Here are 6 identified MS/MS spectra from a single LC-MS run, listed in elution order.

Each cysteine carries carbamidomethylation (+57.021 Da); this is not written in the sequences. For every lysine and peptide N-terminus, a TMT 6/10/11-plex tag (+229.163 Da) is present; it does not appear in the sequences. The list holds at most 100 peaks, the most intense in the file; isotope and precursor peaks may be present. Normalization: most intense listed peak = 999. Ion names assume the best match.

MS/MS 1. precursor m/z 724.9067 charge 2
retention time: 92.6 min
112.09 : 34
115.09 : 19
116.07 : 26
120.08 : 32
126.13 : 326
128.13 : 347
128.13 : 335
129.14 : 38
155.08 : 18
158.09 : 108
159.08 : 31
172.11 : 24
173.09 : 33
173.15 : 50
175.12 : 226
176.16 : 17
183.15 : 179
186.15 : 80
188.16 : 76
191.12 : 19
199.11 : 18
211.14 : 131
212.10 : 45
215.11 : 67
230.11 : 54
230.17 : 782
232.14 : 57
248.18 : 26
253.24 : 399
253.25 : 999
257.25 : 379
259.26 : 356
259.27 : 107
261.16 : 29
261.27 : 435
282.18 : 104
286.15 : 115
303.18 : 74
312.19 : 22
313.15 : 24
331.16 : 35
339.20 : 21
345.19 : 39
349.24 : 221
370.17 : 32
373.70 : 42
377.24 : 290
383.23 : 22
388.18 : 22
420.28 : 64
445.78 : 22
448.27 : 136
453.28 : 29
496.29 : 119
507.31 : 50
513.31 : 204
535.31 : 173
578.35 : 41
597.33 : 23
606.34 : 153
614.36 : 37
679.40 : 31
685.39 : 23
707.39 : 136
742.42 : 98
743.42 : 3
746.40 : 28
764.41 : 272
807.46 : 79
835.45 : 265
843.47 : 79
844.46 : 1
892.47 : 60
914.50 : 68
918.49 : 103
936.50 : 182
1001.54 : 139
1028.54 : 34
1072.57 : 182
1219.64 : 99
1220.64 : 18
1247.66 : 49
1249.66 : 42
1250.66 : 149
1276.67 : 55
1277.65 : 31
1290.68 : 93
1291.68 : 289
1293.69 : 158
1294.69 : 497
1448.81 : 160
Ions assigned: 175.12 y1 +R, 232.14 y2 +G, 303.18 y3 +A, 513.31 y5 +PI, 614.36 y6 +T, 685.39 y7 +A, 742.42 y8 +G, 843.47 y9 +T, 914.50 y10 +A, 1001.54 y11 +S, 1072.57 y12 +A, 377.24 b1 +F, 448.27 b2 +A, 535.31 b3 +S, 606.34 b4 +A, 707.39 b5 +T, 764.41 b6 +G, 835.45 b7 +A, 936.50 b8 +T, 158.09 y1-NH3, 215.11 y2-NH3, 286.15 y3-NH3, 496.29 y5-NH3, 597.33 y6-NH3, 746.40 b6-H2O, 918.49 b8-H2O, 349.24 a1, 420.28 a2, 507.31 a3, 578.35 a4, 679.40 a5, 807.46 a7, 1448.81 parent, 212.10 int(ASA-H2O), 230.11 int(ASA), 282.18 int(PIA), 312.19 int(TPI), 331.16 int(ASAT), 339.20 int(PIAG), 383.23 int(ATPI), 112.09 R-NH3 immonium, 120.08 F immonium, 230.17 cleaved tag, 126.13 tag reporter, 128.13 tag reporter, 128.13 tag reporter, 129.14 tag reporter, 743.42 y8 iso1
Possible identities:
* FASATGATPIAGR 99%
Share of listed intensity explained: 54% | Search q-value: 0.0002

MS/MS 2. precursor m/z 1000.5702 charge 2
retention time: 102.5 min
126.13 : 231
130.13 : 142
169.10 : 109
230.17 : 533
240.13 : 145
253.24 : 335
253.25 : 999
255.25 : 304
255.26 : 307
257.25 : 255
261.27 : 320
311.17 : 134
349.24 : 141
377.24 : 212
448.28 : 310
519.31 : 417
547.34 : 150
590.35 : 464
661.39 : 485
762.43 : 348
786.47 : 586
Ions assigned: 547.34 y4, 786.47 y7 +PAA, 377.24 b1 +F, 448.28 b2 +A, 519.31 b3 +A, 590.35 b4 +A, 661.39 b5 +A, 762.43 b6 +T, 349.24 a1, 169.10 int(PA), 240.13 int(PAA), 311.17 int(PAAA), 230.17 cleaved tag, 126.13 tag reporter, 130.13 tag reporter
Possible identities:
* FAAAATPAAAAAPAAGGGK 90%
Share of listed intensity explained: 64% | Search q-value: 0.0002

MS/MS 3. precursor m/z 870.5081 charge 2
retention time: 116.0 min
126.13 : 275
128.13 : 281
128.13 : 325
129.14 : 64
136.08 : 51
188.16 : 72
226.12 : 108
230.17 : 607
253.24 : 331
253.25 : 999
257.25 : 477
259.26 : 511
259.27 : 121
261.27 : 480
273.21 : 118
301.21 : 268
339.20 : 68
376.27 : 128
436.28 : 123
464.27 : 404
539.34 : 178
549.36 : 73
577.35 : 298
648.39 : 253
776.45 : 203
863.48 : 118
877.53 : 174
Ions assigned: 376.27 y1 +K, 539.34 y2 +Y, 877.53 y5 +PQL, 301.21 b1 +A, 464.27 b2 +Y, 577.35 b3 +L, 648.39 b4 +A, 776.45 b5 +Q, 863.48 b6 +S, 273.21 a1, 436.28 a2, 549.36 a3, 339.20 int(PQL), 136.08 Y immonium, 230.17 cleaved tag, 126.13 tag reporter, 128.13 tag reporter, 128.13 tag reporter, 129.14 tag reporter
Possible identities:
* AYLAQSPQLYK 99%
Share of listed intensity explained: 56% | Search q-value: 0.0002

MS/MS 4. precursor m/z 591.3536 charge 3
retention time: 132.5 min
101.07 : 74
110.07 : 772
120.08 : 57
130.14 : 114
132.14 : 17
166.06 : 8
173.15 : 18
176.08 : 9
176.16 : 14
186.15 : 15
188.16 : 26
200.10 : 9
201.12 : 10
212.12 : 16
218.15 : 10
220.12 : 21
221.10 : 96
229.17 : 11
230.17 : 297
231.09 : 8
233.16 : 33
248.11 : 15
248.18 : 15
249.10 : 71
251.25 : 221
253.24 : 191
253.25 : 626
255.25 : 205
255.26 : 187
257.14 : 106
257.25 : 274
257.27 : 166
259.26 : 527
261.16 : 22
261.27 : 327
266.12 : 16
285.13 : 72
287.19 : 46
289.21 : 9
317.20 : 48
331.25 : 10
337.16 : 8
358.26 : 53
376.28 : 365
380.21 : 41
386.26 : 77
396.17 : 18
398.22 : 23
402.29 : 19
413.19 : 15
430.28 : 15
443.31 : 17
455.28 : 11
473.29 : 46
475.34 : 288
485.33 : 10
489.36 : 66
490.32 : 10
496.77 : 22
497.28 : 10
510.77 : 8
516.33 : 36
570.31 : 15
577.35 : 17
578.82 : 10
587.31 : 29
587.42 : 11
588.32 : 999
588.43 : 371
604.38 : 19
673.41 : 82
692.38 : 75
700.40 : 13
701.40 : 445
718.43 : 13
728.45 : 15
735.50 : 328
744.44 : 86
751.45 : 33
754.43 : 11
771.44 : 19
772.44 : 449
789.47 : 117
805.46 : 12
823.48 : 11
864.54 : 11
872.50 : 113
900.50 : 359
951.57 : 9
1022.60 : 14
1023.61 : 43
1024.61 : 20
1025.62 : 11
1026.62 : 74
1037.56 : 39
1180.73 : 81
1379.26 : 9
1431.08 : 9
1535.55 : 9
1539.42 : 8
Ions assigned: 376.28 y1 +K, 475.34 y2 +V, 588.43 y3 +L, 735.50 y4 +F, 287.19 b1 +G, 386.26 b2 +V, 473.29 b3 +S, 588.32 b4 +D, 701.40 b5 +L, 772.44 b6 +A, 900.50 b7 +Q, 1037.56 b8 +H, 455.28 b3-H2O, 570.31 b4-H2O, 754.43 b6-H2O, 510.77 b8-NH3(2+), 358.26 a2, 673.41 a5, 744.44 a6, 872.50 a7, 200.10 int(AQ), 233.16 int(FL-CO), 257.14 int(HF-CO), 261.16 int(FL), 266.12 int(QH), 285.13 int(HF), 337.16 int(AQH), 398.22 int(HFL), 413.19 int(QHF), 497.28 int(HFLV), 101.07 Q immonium, 110.07 H immonium, 120.08 F immonium, 230.17 cleaved tag, 130.14 tag reporter
Possible identities:
* GVSDLAQHFLVK 99%
Share of listed intensity explained: 59% | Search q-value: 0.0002

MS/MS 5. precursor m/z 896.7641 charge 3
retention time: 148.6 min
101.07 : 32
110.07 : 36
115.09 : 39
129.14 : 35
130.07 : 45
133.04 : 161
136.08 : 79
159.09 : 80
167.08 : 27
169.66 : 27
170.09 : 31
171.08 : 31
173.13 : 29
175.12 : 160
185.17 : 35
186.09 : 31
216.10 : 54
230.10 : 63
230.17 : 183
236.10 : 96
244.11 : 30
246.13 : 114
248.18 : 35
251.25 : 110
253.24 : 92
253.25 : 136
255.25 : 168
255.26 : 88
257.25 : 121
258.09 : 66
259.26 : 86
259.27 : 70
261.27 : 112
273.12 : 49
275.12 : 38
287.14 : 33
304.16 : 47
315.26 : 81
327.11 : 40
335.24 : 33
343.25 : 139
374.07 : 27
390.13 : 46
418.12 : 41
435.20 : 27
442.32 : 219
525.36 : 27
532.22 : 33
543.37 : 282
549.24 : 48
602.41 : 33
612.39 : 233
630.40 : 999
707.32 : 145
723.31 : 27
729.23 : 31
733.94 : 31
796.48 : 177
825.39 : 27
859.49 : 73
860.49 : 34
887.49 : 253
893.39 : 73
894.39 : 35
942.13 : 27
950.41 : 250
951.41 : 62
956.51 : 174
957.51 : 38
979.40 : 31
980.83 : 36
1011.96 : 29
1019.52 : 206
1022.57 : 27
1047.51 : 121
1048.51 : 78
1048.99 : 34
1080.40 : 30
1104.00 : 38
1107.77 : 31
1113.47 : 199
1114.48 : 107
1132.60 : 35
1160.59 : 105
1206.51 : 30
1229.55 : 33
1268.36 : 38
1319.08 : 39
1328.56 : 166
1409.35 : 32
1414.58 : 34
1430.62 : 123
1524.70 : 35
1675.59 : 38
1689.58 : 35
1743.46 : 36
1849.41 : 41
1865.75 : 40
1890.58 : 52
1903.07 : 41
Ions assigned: 175.12 y1 +R, 304.16 y2 +E, 435.20 y3 +M, 549.24 y4 +N, 707.32 y6 +SA, 893.39 y7 +W, 950.41 y8 +G, 1113.47 y9 +Y, 1328.56 y11 +SQ, 343.25 b1 +L, 442.32 b2 +V, 543.37 b3 +T, 630.40 b4 +S, 887.49 b6 +PC, 1047.51 b7 +C, 1160.59 b8 +I, 287.14 y2-NH3, 532.22 y4-NH3, 525.36 b3-H2O, 612.39 b4-H2O, 315.26 a1, 602.41 a4, 859.49 a6, 1019.52 a7, 1132.60 a8, 186.09 int(AN), 216.10 int(SQ), 230.10 int(PC-CO), 244.11 int(GW), 258.09 int(PC), 273.12 int(SAN), 418.12 int(PCC), 101.07 Q immonium, 133.04 C(cam) immonium, 136.08 Y immonium, 159.09 W immonium, 230.17 cleaved tag, 129.14 tag reporter, 860.49 a6 iso1, 894.39 y7 iso1, 951.41 y8 iso1, 1048.51 b7 iso1, 1114.48 y9 iso1
Possible identities:
* LVTSPCCIVTSQYGWSANMER 99%
Share of listed intensity explained: 62% | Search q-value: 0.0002

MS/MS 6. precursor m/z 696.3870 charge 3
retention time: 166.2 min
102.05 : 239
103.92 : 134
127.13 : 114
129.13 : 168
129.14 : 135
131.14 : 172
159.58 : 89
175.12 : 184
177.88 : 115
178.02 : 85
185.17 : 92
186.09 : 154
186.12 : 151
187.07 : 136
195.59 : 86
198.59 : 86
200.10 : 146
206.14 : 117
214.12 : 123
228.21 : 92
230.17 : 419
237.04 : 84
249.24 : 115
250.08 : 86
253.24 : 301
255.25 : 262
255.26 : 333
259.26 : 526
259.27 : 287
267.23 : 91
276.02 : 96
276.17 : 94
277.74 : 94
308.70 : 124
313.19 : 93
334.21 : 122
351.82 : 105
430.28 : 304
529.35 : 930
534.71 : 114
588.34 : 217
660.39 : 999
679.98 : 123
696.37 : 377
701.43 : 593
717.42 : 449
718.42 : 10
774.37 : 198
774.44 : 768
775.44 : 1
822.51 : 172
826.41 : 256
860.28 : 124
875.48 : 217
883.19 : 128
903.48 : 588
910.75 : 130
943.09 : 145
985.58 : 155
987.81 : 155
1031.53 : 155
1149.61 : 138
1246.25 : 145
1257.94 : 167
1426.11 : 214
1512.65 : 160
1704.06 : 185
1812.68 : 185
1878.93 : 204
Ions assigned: 175.12 y1 +R, 276.17 y2 +T, 588.34 y5 +AQI, 701.43 y6 +L, 985.58 y9 +ANV, 430.28 b2 +IS, 529.35 b3 +V, 660.39 b4 +M, 717.42 b5 +G, 774.44 b6 +G, 903.48 b7 +E, 1031.53 b8 +Q, 186.12 y3-H2O(2+), 875.48 a7, 186.09 int(AN), 187.07 int(GE), 200.10 int(QA), 214.12 int(NV), 313.19 int(LAQ), 102.05 E immonium, 230.17 cleaved tag, 127.13 tag reporter, 129.13 tag reporter, 129.14 tag reporter, 131.14 tag reporter, 718.42 b5 iso1, 775.44 b6 iso1
Possible identities:
* ISVMGGEQAANVLAQITR 99%
Share of listed intensity explained: 53% | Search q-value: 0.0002

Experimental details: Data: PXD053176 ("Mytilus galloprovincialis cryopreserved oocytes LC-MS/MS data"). The sample material stems from Mytilus galloprovincialis. Enzymatic digestion was performed using trypsin. Instrument used: LTQ Orbitrap Elite.